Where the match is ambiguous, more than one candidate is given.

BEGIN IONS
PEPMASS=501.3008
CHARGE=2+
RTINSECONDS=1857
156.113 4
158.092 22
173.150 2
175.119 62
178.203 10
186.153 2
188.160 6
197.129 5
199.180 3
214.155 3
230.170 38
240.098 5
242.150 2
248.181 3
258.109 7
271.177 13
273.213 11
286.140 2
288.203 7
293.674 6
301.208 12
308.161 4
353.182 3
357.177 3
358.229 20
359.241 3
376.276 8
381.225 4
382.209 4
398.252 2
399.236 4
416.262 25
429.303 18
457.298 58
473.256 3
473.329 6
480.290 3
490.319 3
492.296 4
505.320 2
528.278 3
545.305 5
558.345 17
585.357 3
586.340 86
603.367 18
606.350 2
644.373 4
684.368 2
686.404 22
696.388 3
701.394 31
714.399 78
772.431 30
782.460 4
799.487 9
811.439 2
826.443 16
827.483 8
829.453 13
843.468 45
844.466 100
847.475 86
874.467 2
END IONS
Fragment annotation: [(175.119, "y1"), (288.203, "y2"), (416.262, "y3"), (545.305, "y4"), (644.373, "y5"), (701.394, "y6"), (301.208, "b1"), (358.229, "b2"), (457.298, "b3"), (586.340, "b4"), (714.399, "b5"), (827.483, "b6"), (158.092, "y1-NH3"), (271.177, "y2-NH3"), (398.252, "y3-H2O"), (399.236, "y3-NH3"), (528.278, "y4-NH3"), (684.368, "y6-NH3"), (696.388, "b5-H2O"), (273.213, "a1"), (429.303, "a3"), (558.345, "a4"), (686.404, "a5"), (799.487, "a6"), (492.296, "precursor-H2O^2"), (214.155, "internal-QL-CO"), (240.098, "internal-EQ-H2O"), (242.150, "internal-QL"), (258.109, "internal-EQ"), (286.140, "internal-GVE"), (357.177, "internal-VEQ"), (230.170, "intact tag")]
Plausible peptides:
  [+229.1629]-AGVEQLR (confidence 0.99)
Chemical formula: C40[13C]4H77N12[15N]O13
Theoretical neutral mass: 1000.5868 Da
Precursor mass error: +0.2 ppm
Share of listed intensity explained: 59%
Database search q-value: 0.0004
Source protein: Phosphatidylglycerophosphatase and protein-tyrosine phosphatase 1 (Ptpmt1, Q66GT5)
Position in protein: 90-96
Precursor neutral mass: 1000.587 Da
Order not fixed by the main ion series: none

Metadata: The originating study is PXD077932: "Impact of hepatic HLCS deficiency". Organism: Mus musculus. Conditions of this sample: run type: fraction series; material: liver; genotype: Hlcs floxed; time: 24 h fasted; tmt mix: eGFP-injected control and iCre-injected Hlcs liver knockout; fraction: 21. Proteolysis: trypsin. Spectra were acquired by HCD fragmentation; the instrument was Orbitrap Fusion Lumos.